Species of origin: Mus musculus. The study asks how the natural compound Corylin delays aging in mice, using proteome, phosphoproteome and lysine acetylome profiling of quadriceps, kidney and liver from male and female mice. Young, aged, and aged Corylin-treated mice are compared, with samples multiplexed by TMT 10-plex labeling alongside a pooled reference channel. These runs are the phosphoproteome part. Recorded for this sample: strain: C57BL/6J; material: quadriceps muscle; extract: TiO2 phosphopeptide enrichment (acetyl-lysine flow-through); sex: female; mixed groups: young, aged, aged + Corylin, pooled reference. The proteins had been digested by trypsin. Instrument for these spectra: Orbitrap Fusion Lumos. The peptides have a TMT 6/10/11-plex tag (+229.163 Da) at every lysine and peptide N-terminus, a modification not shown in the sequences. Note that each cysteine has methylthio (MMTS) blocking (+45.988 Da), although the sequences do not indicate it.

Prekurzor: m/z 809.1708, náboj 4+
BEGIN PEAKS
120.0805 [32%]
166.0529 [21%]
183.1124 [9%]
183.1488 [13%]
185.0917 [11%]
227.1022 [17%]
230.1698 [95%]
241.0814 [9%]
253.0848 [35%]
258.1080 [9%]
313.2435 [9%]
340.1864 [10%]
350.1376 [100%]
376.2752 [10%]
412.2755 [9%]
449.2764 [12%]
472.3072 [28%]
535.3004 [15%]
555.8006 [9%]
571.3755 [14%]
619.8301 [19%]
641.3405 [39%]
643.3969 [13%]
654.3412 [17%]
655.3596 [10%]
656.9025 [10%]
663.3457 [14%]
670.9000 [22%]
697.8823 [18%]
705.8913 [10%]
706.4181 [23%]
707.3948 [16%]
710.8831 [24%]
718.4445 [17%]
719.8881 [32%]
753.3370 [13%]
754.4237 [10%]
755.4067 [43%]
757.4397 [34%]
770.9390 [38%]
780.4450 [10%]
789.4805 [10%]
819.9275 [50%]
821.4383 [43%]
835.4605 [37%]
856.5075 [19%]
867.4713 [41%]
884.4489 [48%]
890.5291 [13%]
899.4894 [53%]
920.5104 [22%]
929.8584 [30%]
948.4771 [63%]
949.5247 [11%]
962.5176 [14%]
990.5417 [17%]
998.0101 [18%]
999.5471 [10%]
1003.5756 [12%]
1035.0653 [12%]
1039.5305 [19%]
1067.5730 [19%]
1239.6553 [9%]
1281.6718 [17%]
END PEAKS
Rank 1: LS(ph)QDKQSLAEEQVTAFVNKPSM(ox), probability 99%
Molecular formula: C129[13C]12H233N31[15N]3O47PS
Calculated mass: 3232.6659 Da
Error: -3.7 ppm
Backbone bonds with an ion: 17 of 21
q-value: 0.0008
Taxon: Mus musculus
Peptide ends: one end was not made by the enzyme
Ion assignments:
BEGIN PEAKS
120.0805 [32%] [imm F]
166.0529 [21%] [y1+]
183.1124 [9%] [?]
183.1488 [13%] [?]
185.0917 [11%] [int. PS]
227.1022 [17%] [?]
230.1698 [95%] [whole tag]
241.0814 [9%] [?]
253.0848 [35%] [y2+]
258.1080 [9%] [int. EQ]
313.2435 [9%] [?]
340.1864 [10%] [?]
350.1376 [100%] [y3+]
376.2752 [10%] [?]
412.2755 [9%] [b2-H3PO4+]
449.2764 [12%] [?]
472.3072 [28%] [int. NK]
535.3004 [15%] [?]
555.8006 [9%] [b5++]
571.3755 [14%] [int. VNK]
619.8301 [19%] [b6++]
641.3405 [39%] [?]
643.3969 [13%] [y4-CH4SO+]
654.3412 [17%] [b7-H2O++]
655.3596 [10%] [b4-H3PO4+]
656.9025 [10%] [?]
663.3457 [14%] [b7++]
670.9000 [22%] [b8-H3PO4++]
697.8823 [18%] [?]
705.8913 [10%] [?]
706.4181 [23%] [b9-H3PO4++]
707.3948 [16%] [y4+]
710.8831 [24%] [b8-H2O++]
718.4445 [17%] [int. FVNK]
719.8881 [32%] [b8++]
753.3370 [13%] [b4+]
754.4237 [10%] [?]
755.4067 [43%] [b9++]
757.4397 [34%] [y5-CH4SO+]
770.9390 [38%] [b10-H3PO4++]
780.4450 [10%] [?]
789.4805 [10%] [?]
819.9275 [50%] [b10++]
821.4383 [43%] [y5+]
835.4605 [37%] [b11-H3PO4++]
856.5075 [19%] [y6-CH4SO+]
867.4713 [41%] [?]
884.4489 [48%] [b11++]
890.5291 [13%] [?]
899.4894 [53%] [b12-H3PO4++]
920.5104 [22%] [y6+]
929.8584 [30%] [?]
948.4771 [63%] [b12++]
949.5247 [11%] [?]
962.5176 [14%] [?]
990.5417 [17%] [?]
998.0101 [18%] [b13++]
999.5471 [10%] [b14-H3PO4++]
1003.5756 [12%] [y7-CH4SO+]
1035.0653 [12%] [b15-H3PO4++]
1039.5305 [19%] [b14-H2O++]
1067.5730 [19%] [y7+]
1239.6553 [9%] [y9+]
1281.6718 [17%] [?]
END PEAKS